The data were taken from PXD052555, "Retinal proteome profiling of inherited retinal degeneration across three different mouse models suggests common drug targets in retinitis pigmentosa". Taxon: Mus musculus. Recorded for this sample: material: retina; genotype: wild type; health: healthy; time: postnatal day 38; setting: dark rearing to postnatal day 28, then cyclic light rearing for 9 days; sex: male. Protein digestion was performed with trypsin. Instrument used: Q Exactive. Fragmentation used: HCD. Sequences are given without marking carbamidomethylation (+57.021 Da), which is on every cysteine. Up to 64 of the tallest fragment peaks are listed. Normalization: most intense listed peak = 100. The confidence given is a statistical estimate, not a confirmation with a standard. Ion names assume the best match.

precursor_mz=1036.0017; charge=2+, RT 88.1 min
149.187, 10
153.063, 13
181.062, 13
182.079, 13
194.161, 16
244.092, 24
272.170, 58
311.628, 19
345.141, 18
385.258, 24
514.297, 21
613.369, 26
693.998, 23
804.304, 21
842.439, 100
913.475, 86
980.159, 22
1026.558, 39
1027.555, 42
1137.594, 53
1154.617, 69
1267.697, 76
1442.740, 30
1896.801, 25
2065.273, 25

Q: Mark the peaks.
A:
272.170 → y2 +PR
385.258 → y3 +L
514.297 → y4 +E
613.369 → y5 +V
842.439 → y8 +GGD
913.475 → y9 +A
1026.558 → y10 +L
1154.617 → y11 +Q
1267.697 → y12 +I
244.092 → b2 +NE
345.141 → b3 +T
804.304 → b7
1137.594 → y11-NH3
1027.555 → y10 iso1

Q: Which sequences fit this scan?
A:
1) NETDESQIQLAGGDVELPR (0.99)

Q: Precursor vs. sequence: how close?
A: The calculated m/z comes out at 1036.0005, for an error of +1.1 ppm.

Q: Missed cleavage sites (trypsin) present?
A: No missed cleavages.